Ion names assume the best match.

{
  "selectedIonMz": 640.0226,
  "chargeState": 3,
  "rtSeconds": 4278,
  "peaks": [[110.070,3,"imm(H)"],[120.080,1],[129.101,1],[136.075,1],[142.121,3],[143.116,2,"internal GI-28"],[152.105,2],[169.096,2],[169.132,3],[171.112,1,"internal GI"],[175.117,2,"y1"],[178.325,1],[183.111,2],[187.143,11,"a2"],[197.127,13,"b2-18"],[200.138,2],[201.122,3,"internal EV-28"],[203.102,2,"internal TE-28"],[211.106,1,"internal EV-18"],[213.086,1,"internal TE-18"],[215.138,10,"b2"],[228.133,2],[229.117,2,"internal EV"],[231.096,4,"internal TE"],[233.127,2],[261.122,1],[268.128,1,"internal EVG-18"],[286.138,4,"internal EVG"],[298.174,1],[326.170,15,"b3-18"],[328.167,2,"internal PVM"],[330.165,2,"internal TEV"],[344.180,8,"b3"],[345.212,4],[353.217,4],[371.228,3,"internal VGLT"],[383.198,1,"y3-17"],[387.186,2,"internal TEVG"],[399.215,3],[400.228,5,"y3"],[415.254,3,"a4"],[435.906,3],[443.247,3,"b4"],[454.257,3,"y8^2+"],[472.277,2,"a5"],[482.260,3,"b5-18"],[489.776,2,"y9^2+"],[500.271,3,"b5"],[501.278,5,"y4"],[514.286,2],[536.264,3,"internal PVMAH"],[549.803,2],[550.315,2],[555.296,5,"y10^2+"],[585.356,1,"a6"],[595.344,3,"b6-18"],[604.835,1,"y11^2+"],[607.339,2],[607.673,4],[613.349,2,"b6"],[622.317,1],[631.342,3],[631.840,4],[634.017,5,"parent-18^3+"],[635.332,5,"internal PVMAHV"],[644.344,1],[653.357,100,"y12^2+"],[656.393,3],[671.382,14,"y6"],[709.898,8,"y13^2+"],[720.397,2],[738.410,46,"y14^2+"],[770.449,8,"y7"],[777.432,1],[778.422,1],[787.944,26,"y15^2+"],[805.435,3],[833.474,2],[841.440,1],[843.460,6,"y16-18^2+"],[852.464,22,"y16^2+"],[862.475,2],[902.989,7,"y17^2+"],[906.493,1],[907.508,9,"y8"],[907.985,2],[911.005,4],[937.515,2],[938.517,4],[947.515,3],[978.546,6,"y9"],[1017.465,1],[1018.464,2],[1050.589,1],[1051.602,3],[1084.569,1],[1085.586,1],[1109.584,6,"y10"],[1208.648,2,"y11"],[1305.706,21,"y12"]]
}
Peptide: LTEVGIPVMAHVGLTPQR - 0.99
Backbone bonds with an ion: 15 of 17 | Measured neutral mass: 1917.046 Da

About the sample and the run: The study covers Yarrowia lipolytica and Rhodotorula toruloides. Conditions of this sample: strain: IFO0880; material: cells; method: label-free data-dependent acquisition, Orbitrap Fusion Lumos. Enzyme: trypsin. For these spectra the fragmentation method was HCD.